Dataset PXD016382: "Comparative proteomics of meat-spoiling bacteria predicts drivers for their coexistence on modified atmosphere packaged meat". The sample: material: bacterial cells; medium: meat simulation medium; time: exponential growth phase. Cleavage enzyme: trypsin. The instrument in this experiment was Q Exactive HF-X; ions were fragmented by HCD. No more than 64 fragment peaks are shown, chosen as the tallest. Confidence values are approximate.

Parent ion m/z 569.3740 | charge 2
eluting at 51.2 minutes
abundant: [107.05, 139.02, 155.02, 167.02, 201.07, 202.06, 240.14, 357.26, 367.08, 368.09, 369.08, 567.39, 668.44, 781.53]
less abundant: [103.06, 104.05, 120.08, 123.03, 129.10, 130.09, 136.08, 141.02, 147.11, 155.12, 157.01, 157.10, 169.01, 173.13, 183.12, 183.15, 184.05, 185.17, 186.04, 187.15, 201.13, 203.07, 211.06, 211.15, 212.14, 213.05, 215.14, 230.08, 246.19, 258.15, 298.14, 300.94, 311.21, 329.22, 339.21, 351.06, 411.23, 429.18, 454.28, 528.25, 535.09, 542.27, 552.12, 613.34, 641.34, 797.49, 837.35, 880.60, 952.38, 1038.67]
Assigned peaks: [(129.10, "a2"), (130.09, "y1-NH3"), (147.11, "y1"), (157.10, "b2"), (240.14, "b3-H2O"), (258.15, "b3"), (339.21, "b4-H2O"), (357.26, "y3"), (567.39, "y5"), (668.44, "y6"), (781.53, "y7"), (880.60, "y8"), (1038.67, "y10")]
Potential peptides:
#1 VGTVITPIPLK, probability 99%
Modifications: none
Mass error: +14.5 ppm
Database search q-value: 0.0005